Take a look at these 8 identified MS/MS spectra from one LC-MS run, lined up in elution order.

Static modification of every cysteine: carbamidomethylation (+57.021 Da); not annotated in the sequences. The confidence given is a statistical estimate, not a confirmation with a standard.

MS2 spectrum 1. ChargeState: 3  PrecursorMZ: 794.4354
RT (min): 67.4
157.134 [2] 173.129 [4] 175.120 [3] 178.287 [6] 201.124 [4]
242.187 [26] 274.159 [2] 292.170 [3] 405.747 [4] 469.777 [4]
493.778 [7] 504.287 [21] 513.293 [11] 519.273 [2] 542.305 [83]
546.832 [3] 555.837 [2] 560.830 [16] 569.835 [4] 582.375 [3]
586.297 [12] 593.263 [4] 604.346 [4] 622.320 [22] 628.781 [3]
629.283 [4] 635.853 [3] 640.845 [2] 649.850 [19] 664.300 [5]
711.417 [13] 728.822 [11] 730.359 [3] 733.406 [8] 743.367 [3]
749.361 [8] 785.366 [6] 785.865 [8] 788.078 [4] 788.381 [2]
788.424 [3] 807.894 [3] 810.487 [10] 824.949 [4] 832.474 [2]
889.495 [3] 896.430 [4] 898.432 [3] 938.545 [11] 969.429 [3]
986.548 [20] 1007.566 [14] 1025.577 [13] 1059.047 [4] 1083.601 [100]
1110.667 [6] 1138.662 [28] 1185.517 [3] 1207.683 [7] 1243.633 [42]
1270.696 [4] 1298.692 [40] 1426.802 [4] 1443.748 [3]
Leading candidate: RQLLAEVQSICPPGVTIMNVR
Confidence in the match: 0.99
Calculated mass: 2380.2719 Da
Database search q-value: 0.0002
Measured neutral mass: 2380.284 Da
Stretches of unproven order: R1-A5, T16-I17, M18-V20
Ion assignments:
m/z 175.120: y_1
m/z 519.273: y_4
m/z 733.406: y_6
m/z 832.474: y_7
m/z 889.495: y_8
m/z 986.548: y_9
m/z 493.778: y_9²⁺
m/z 1083.601: y_10
m/z 542.305: y_10²⁺
m/z 1243.633: y_11
m/z 622.320: y_11²⁺
m/z 1443.748: y_13
m/z 582.375: b_5
m/z 711.417: b_6
m/z 810.487: b_7
m/z 405.747: b_7²⁺
m/z 938.545: b_8
m/z 469.777: b_8²⁺
m/z 1025.577: b_9
m/z 513.293: b_9²⁺
m/z 1138.662: b_10
m/z 569.835: b_10²⁺
m/z 1298.692: b_11
m/z 649.850: b_11²⁺
m/z 824.949: b_15²⁺
m/z 1007.566: b_9-H2O
m/z 504.287: b_9-H2O²⁺
m/z 560.830: b_10-H2O²⁺
m/z 640.845: b_11-H2O²⁺
m/z 1110.667: a_10
m/z 1270.696: a_11
m/z 788.424: prec-H2O³⁺
m/z 173.129: internal SI-CO
m/z 201.124: internal SI

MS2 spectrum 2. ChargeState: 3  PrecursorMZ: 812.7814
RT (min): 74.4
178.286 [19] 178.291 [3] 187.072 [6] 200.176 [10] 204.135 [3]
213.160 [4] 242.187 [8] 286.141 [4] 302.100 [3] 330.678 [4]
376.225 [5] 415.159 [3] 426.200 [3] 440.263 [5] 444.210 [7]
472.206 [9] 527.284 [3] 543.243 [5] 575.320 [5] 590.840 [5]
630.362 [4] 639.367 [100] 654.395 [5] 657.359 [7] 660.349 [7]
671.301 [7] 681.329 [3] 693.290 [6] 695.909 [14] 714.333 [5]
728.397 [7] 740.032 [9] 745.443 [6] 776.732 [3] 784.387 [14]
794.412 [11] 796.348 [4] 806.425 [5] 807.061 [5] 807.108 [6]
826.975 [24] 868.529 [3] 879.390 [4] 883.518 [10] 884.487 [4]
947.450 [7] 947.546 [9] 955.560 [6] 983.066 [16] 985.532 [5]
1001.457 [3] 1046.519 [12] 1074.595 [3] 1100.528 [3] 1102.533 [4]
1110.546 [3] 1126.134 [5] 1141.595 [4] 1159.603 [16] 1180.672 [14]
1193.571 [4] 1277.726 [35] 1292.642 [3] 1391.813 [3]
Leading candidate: GEDGLAQLYVLPPQSTLTIHVGK
Confidence in the match: 0.99
Calculated mass: 2435.3060 Da
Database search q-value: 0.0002
Measured neutral mass: 2435.322 Da
Stretches of unproven order: G1-E2, G4-L5, P13-Q14, T16-L17, T18-I19, H20-V21, G22-K23
Ion assignments:
m/z 204.135: y_2
m/z 440.263: y_4
m/z 654.395: y_6
m/z 868.529: y_8
m/z 955.560: y_9
m/z 1180.672: y_11
m/z 590.840: y_11²⁺
m/z 1277.726: y_12
m/z 639.367: y_12²⁺
m/z 695.909: y_13²⁺
m/z 745.443: y_14²⁺
m/z 826.975: y_15²⁺
m/z 883.518: y_16²⁺
m/z 947.546: y_17²⁺
m/z 983.066: y_18²⁺
m/z 187.072: b_2
m/z 302.100: b_3
m/z 472.206: b_5
m/z 543.243: b_6
m/z 671.301: b_7
m/z 784.387: b_8
m/z 947.450: b_9
m/z 1046.519: b_10
m/z 1159.603: b_11
m/z 630.362: y_12-H2O²⁺
m/z 1141.595: b_11-H2O
m/z 444.210: a_5
m/z 807.108: prec-NH3³⁺
m/z 213.160: internal VL
m/z 286.141: internal DGL
m/z 376.225: internal LYV
m/z 527.284: internal PQSTL

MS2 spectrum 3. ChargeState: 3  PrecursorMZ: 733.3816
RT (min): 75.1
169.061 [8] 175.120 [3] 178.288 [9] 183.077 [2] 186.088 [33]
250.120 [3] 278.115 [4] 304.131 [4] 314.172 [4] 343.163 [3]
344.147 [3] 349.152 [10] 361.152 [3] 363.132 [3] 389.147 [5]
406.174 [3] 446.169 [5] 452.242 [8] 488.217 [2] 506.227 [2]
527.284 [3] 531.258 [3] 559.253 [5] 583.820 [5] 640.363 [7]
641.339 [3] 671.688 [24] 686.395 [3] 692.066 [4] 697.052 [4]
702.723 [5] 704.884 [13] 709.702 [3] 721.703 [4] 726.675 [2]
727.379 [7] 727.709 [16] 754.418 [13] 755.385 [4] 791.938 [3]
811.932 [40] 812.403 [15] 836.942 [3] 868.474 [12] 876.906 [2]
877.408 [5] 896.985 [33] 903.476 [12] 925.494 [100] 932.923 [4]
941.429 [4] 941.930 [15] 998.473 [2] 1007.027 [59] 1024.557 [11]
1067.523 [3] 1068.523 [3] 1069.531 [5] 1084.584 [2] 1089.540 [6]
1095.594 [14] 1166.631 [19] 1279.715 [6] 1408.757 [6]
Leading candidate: ANYGGLDVEIAAVIGNHDTLR
Confidence in the match: 0.99
Calculated mass: 2197.1127 Da
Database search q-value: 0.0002
Measured neutral mass: 2197.123 Da
Stretches of unproven order: H17-L20
Ion assignments:
m/z 175.120: y_1
m/z 641.339: y_5
m/z 755.385: y_6
m/z 812.403: y_7
m/z 925.494: y_8
m/z 1024.557: y_9
m/z 1095.594: y_10
m/z 1166.631: y_11
m/z 583.820: y_11²⁺
m/z 1279.715: y_12
m/z 640.363: y_12²⁺
m/z 1408.757: y_13
m/z 704.884: y_13²⁺
m/z 754.418: y_14²⁺
m/z 811.932: y_15²⁺
m/z 868.474: y_16²⁺
m/z 896.985: y_17²⁺
m/z 1007.027: y_19²⁺
m/z 671.688: y_19³⁺
m/z 709.702: y_20³⁺
m/z 186.088: b_2
m/z 349.152: b_3
m/z 406.174: b_4
m/z 169.061: b_2-NH3
m/z 389.147: b_4-NH3
m/z 446.169: b_5-NH3
m/z 559.253: b_6-NH3
m/z 727.379: prec-H2O³⁺
m/z 727.709: prec-NH3³⁺
m/z 250.120: internal NY-CO
m/z 278.115: internal NY
m/z 314.172: internal EIA
m/z 343.163: internal GGLD
m/z 344.147: internal DVE

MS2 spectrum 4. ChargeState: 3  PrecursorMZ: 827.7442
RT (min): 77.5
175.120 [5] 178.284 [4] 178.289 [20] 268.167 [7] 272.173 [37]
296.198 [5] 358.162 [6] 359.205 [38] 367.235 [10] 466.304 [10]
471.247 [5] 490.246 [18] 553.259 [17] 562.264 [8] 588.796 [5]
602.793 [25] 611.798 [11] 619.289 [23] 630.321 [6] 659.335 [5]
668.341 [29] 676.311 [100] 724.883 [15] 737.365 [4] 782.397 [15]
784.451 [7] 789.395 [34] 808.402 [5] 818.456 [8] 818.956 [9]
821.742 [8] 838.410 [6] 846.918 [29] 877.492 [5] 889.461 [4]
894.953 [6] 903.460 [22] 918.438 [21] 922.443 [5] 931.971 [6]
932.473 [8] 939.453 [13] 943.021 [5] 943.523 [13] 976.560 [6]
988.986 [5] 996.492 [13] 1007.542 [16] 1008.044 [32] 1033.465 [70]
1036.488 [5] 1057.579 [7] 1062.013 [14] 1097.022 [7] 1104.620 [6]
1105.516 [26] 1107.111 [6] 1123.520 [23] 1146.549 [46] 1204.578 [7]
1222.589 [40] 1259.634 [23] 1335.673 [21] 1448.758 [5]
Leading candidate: KGFFEQANGGSVLLDEIGEMSPR
Confidence in the match: 0.99
Calculated mass: 2480.2006 Da
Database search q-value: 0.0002
Measured neutral mass: 2480.211 Da
Stretches of unproven order: K1-Q6
Ion assignments:
m/z 175.120: y_1
m/z 272.173: y_2
m/z 359.205: y_3
m/z 490.246: y_4
m/z 619.289: y_5
m/z 676.311: y_6
m/z 789.395: y_7
m/z 918.438: y_8
m/z 1033.465: y_9
m/z 1146.549: y_10
m/z 1259.634: y_11
m/z 630.321: y_11²⁺
m/z 737.365: b_6
m/z 808.402: b_7
m/z 922.443: b_8
m/z 1036.488: b_10
m/z 1123.520: b_11
m/z 562.264: b_11²⁺
m/z 1222.589: b_12
m/z 611.798: b_12²⁺
m/z 1335.673: b_13
m/z 668.341: b_13²⁺
m/z 1448.758: b_14
m/z 724.883: b_14²⁺
m/z 782.397: b_15²⁺
m/z 846.918: b_16²⁺
m/z 903.460: b_17²⁺
m/z 931.971: b_18²⁺
m/z 996.492: b_19²⁺
m/z 1062.013: b_20²⁺
m/z 553.259: b_11-H2O²⁺
m/z 1204.578: b_12-H2O
m/z 602.793: b_12-H2O²⁺
m/z 659.335: b_13-H2O²⁺
m/z 838.410: b_16-NH3²⁺
m/z 894.953: b_17-NH3²⁺
m/z 1097.022: b_21-NH3²⁺
m/z 821.742: prec-H2O³⁺
m/z 358.162: internal LDE
m/z 471.247: internal LLDE
m/z 932.473: b_18²⁺ 13C

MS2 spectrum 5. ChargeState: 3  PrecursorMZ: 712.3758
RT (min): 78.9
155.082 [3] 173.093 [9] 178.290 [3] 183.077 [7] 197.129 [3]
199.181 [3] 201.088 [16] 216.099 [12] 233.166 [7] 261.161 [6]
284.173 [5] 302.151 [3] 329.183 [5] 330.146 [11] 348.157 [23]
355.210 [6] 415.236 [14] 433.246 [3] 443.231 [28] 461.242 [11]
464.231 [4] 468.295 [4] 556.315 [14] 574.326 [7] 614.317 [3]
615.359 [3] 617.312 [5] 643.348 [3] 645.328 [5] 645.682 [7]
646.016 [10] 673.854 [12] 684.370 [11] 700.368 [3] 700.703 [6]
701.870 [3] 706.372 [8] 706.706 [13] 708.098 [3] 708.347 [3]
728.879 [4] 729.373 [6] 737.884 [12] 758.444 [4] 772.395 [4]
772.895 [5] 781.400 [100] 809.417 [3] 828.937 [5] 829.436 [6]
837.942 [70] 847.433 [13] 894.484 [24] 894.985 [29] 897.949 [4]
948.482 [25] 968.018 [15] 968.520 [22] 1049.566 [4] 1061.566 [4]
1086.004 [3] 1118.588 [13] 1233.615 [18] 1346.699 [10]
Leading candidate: EAFLLSQLDGLTYSEIAHK
Confidence in the match: 0.99
Calculated mass: 2134.0946 Da
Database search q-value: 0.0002
Measured neutral mass: 2134.106 Da
Stretches of unproven order: E1-A2, S14-E15, H18-K19
Ion assignments:
m/z 284.173: y_2
m/z 355.210: y_3
m/z 468.295: y_4
m/z 684.370: y_6
m/z 847.433: y_7
m/z 948.482: y_8
m/z 1061.566: y_9
m/z 1118.588: y_10
m/z 1233.615: y_11
m/z 617.312: y_11²⁺
m/z 1346.699: y_12
m/z 673.854: y_12²⁺
m/z 737.884: y_13²⁺
m/z 781.400: y_14²⁺
m/z 837.942: y_15²⁺
m/z 894.484: y_16²⁺
m/z 968.018: y_17²⁺
m/z 645.682: y_17³⁺
m/z 201.088: b_2
m/z 348.157: b_3
m/z 461.242: b_4
m/z 574.326: b_5
m/z 728.879: y_13-H2O²⁺
m/z 729.373: y_13-NH3²⁺
m/z 828.937: y_15-H2O²⁺
m/z 183.077: b_2-H2O
m/z 330.146: b_3-H2O
m/z 443.231: b_4-H2O
m/z 556.315: b_5-H2O
m/z 643.348: b_6-H2O
m/z 772.395: b_7-NH3
m/z 173.093: a_2
m/z 433.246: a_4
m/z 706.372: prec-H2O³⁺
m/z 706.706: prec-NH3³⁺
m/z 216.099: internal SQ
m/z 233.166: internal FL-CO
m/z 261.161: internal FL
m/z 329.183: internal LSQ
m/z 646.016: y_17³⁺ 13C
m/z 829.436: y_15-H2O²⁺ 13C
m/z 894.985: y_16²⁺ 13C
m/z 968.520: y_17²⁺ 13C

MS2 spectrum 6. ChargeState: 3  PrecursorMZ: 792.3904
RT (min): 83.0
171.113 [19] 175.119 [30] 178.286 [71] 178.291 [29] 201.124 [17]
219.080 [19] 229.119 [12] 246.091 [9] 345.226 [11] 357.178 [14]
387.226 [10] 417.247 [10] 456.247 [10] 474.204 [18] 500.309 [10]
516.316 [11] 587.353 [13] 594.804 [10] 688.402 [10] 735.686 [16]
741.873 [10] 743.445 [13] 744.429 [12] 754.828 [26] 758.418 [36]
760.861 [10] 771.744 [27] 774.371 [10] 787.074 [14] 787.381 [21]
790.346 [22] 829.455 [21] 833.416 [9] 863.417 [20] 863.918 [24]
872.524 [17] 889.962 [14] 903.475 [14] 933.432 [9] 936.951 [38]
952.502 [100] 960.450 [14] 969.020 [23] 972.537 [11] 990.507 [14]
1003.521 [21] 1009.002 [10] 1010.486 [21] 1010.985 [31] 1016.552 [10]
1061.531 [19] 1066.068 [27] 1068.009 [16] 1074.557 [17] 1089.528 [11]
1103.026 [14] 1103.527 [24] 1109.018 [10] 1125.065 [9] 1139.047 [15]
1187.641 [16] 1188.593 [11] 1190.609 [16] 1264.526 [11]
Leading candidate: VAANFFDQVENEWHLEAISR
Confidence in the match: 0.90
Calculated mass: 2374.1342 Da
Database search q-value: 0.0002
Measured neutral mass: 2374.149 Da
Stretches of unproven order: V1-A2, A3-N4, D7-Q8, V9-H14, L15-S19
Ion assignments:
m/z 175.119: y_1
m/z 688.402: y_6
m/z 741.873: y_12²⁺
m/z 863.417: y_14²⁺
m/z 936.951: y_15²⁺
m/z 1010.486: y_16²⁺
m/z 1103.026: y_18²⁺
m/z 735.686: y_18³⁺
m/z 171.113: b_2
m/z 1103.527: b_10-H2O
m/z 863.918: y_14²⁺ 13C
m/z 1010.985: y_16²⁺ 13C

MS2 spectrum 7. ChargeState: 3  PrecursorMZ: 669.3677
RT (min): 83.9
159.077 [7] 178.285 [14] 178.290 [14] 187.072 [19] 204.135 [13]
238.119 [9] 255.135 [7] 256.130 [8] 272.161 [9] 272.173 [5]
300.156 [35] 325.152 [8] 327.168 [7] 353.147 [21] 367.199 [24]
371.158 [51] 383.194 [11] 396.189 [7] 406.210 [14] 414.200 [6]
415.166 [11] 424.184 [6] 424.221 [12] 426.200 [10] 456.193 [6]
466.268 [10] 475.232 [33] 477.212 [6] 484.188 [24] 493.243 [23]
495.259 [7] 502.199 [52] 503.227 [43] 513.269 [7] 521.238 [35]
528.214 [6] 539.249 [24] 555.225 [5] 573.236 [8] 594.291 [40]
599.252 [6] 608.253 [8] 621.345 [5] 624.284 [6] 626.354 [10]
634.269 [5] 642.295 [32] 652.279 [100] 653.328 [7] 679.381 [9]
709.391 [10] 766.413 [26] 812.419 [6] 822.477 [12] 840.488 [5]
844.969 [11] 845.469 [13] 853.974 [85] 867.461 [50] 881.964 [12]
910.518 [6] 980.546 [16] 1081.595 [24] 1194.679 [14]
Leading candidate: DAIPTQSVLTITSNVVYGK
Confidence in the match: 0.99
Calculated mass: 2005.0732 Da
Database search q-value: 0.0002
Measured neutral mass: 2005.081 Da
Stretches of unproven order: D1-A2, P4-V8, N14-V15, G18-K19
Ion assignments:
m/z 204.135: y_2
m/z 367.199: y_3
m/z 466.268: y_4
m/z 679.381: y_6
m/z 766.413: y_7
m/z 867.461: y_8
m/z 980.546: y_9
m/z 1081.595: y_10
m/z 1194.679: y_11
m/z 853.974: y_16²⁺
m/z 910.518: y_17²⁺
m/z 187.072: b_2
m/z 300.156: b_3
m/z 812.419: b_8
m/z 844.969: y_16-H2O²⁺
m/z 159.077: a_2
m/z 272.161: a_3
m/z 327.168: internal PTQ
m/z 414.200: internal PTQS
m/z 513.269: internal PTQSV
m/z 626.354: internal PTQSVL
m/z 845.469: y_16-H2O²⁺ 13C

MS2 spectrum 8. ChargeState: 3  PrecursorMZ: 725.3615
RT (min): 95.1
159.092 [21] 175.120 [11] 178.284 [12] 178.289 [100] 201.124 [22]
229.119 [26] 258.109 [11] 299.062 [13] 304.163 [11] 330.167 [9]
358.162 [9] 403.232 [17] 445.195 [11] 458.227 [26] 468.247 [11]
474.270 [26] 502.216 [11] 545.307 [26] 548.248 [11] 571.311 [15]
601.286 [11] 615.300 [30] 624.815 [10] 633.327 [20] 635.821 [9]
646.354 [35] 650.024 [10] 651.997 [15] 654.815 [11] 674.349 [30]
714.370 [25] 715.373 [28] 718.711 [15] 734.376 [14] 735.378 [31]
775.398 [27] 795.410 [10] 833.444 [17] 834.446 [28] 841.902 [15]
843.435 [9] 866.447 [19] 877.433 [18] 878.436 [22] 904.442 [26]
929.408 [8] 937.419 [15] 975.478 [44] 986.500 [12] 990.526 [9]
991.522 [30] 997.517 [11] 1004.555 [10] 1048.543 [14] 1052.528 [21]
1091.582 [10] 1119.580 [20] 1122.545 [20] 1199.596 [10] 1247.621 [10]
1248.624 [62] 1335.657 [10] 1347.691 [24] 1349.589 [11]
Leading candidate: MAPGPLEVAWFAEETAAVER
Confidence in the match: 0.99
Calculated mass: 2173.0514 Da
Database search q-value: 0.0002
Measured neutral mass: 2173.063 Da
Stretches of unproven order: M1-A2, P3-V8
Ion assignments:
m/z 175.120: y_1
m/z 304.163: y_2
m/z 403.232: y_3
m/z 474.270: y_4
m/z 545.307: y_5
m/z 646.354: y_6
m/z 775.398: y_7
m/z 904.442: y_8
m/z 975.478: y_9
m/z 1122.545: y_10
m/z 654.815: y_11²⁺
m/z 986.500: y_18²⁺
m/z 795.410: b_8
m/z 866.447: b_9
m/z 1052.528: b_10
m/z 1199.596: b_11
m/z 159.092: imm. W

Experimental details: Sample organism: Escherichia coli. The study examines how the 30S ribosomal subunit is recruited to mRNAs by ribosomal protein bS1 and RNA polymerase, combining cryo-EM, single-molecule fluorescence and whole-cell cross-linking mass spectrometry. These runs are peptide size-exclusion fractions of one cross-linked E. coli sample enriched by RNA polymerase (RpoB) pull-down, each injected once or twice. Sample conditions: fraction: peptide SEC fraction 8. Proteins were digested with trypsin. For these measurements the instrument was Orbitrap Fusion Lumos and fragmentation was done by HCD.